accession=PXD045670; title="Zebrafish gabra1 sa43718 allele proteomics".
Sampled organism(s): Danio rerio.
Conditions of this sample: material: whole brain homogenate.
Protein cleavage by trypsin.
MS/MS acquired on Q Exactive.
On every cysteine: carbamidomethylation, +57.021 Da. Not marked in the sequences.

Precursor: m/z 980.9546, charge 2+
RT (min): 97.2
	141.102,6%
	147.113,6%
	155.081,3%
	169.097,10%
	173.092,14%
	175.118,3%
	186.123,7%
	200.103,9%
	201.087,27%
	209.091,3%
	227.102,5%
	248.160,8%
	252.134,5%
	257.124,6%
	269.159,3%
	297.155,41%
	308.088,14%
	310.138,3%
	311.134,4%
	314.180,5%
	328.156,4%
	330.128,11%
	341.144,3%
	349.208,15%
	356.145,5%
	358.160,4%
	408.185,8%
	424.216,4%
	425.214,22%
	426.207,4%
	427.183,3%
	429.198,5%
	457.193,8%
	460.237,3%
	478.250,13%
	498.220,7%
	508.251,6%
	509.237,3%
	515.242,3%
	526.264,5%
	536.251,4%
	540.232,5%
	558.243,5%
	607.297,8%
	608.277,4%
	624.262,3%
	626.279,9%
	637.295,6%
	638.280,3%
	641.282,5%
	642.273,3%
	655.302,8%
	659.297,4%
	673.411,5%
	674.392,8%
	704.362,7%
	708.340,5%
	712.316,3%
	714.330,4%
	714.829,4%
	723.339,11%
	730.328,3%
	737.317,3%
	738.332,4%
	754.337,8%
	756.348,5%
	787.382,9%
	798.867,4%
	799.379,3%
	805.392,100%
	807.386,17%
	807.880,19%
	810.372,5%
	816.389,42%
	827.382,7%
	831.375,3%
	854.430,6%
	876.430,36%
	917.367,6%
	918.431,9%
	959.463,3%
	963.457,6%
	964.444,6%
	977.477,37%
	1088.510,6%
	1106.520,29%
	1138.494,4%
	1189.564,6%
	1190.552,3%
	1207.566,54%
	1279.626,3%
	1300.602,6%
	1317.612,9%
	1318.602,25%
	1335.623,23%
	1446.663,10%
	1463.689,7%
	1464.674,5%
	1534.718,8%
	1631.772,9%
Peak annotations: 147.113 = y1 | 248.160 = y2 | 349.208 = y3 | 478.250 = y4 | 607.297 = y5 | 708.340 = y6 | 805.392 = y7 | 876.430 = y8 | 977.477 = y9 | 1106.520 = y10 | 1207.566 = y11 | 1335.623 = y12 | 1463.689 = y13 | 1534.718 = y14 | 1631.772 = y15 | 816.389 = y15++ | 201.087 = b2 | 330.128 = b3 | 427.183 = b4 | 498.220 = b5 | 626.279 = b6 | 754.337 = b7 | 460.237 = y4-H2O | 787.382 = y7-H2O | 959.463 = y9-H2O | 1088.510 = y10-H2O | 1189.564 = y11-H2O | 1317.612 = y12-H2O | 1318.602 = y12-NH3 | 1446.663 = y13-NH3 | 723.339 = y13-H2O++ | 807.386 = y15-H2O++ | 807.880 = y15-NH3++ | 1138.494 = b11-H2O | 173.092 = a2 | 141.102 = internal-PA-CO | 169.097 = internal-PA | 200.103 = internal-AQ | 209.091 = internal-EP-H2O | 227.102 = internal-EP | 257.124 = internal-QQ | 297.155 = internal-PAQ | 356.145 = internal-EEP | 425.214 = internal-PAQQ | 457.193 = internal-PTEE | 526.264 = internal-PAQQT | 558.243 = internal-PTEET | 655.302 = internal-PAQQTE
Call: AEEPAQQTETAPTEETTK, almost certain, 99%
Theoretical neutral mass: 1959.8909 Da | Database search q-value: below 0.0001 | Residues the ladder does not order: A1-E2